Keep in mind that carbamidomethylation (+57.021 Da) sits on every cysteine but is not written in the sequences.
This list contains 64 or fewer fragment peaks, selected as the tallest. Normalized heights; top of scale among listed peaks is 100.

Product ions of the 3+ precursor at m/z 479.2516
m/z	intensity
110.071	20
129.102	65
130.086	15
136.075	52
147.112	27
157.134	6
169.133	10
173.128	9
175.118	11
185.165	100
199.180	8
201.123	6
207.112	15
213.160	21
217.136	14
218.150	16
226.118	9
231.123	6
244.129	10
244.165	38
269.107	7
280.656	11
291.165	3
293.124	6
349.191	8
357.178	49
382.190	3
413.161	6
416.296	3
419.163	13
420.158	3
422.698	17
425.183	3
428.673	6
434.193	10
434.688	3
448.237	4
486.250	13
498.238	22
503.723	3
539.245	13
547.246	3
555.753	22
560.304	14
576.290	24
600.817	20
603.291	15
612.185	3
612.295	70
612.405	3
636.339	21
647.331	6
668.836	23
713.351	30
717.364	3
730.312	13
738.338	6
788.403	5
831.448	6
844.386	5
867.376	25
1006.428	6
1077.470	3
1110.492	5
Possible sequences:
  VIIDKHEDHMAK | 99%
Calculated mass: 1434.7289 Da | Precursor mass error: +2.8 ppm | Matched intensity: 52% | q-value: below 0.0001 | Protein match: 26S proteasome non-ATPase regulatory subunit 1 (100114985, A0A7M7LUF2) | Position in protein: 734-745 | Measured neutral mass: 1434.733 Da | Stretches of unproven order: E7-D8
Identified fragments: {"imm(H)": 110.07, "y1-H2O": 129.10, "y1-NH3": 130.09, "y1": 147.11, "a2": 185.17, "y2-NH3": 201.12, "b2": 213.16, "y2": 218.15, "DK internal": 244.13, "HM internal": 269.11, "y3": 349.19, "y7-H2O^2": 425.18, "y7^2": 434.19, "y4": 486.25, "y8^2": 498.24, "y9^2": 555.75, "y10-H2O^2": 603.29, "y10^2": 612.30, "y11^2": 668.84, "y6": 730.31, "y7": 867.38, "y9": 1110.49}
Another precursor seems to contribute: YAGRPTAASPATGSK, charge 3, m/z 478.92; its peaks: y3 291.17, y6 560.30, y7 647.33, b7 717.36, b8 788.40

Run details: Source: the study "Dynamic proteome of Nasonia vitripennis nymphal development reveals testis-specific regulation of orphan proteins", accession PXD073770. Source organism: Nasonia vitripennis. Digestion of the proteins employed trypsin. Spectrometer: Q Exactive HF.